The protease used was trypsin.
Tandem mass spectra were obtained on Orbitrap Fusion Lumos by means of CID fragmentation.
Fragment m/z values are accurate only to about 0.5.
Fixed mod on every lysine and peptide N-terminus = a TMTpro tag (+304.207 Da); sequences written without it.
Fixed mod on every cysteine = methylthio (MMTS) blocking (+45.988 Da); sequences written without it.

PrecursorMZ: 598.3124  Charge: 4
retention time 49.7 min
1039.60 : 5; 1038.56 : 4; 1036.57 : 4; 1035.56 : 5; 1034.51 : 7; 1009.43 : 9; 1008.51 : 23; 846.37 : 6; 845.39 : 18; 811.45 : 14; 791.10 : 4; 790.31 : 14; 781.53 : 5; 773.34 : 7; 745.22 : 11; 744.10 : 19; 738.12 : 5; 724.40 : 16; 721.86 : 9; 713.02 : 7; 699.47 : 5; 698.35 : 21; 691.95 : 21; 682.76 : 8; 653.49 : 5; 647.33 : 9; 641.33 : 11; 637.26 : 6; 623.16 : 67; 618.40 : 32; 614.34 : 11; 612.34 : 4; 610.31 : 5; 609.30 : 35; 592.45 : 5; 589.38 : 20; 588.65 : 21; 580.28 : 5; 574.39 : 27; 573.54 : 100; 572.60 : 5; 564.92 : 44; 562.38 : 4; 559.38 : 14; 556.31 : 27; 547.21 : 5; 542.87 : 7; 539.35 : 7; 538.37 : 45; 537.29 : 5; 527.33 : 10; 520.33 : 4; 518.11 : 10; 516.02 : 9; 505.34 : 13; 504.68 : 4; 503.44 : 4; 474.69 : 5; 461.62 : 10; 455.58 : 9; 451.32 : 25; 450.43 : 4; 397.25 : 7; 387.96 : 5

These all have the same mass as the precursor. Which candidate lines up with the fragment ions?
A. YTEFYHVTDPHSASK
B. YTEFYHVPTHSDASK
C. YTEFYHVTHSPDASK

B, that is, YTEFYHVPTHSDASK. The counts of b and y ions that match are 16 for A, 23 for B and 18 for C.

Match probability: 99%
Peak labels: y1 (451.32), y10+++ (461.62), y2-H2O (520.33), y2 (538.37), y2 iso1 (539.35), b11+++ (556.31), y12+++ or y8-H2O++ (564.92), b6++ or y8++ (573.54), y3 (609.30), y3 iso1 (610.31), b13+++ (618.40), b7++ or y9++ (623.16), b14+++ (647.33), y10++ (691.95), b3 (698.35), b3 iso1 (699.47), b9++ (721.86), y4 (724.40), y11++ (773.34), b10++ (790.31), y5 (811.45), b4 (845.39), b4 iso1 (846.37), b5 (1008.51), b5 iso1 (1009.43)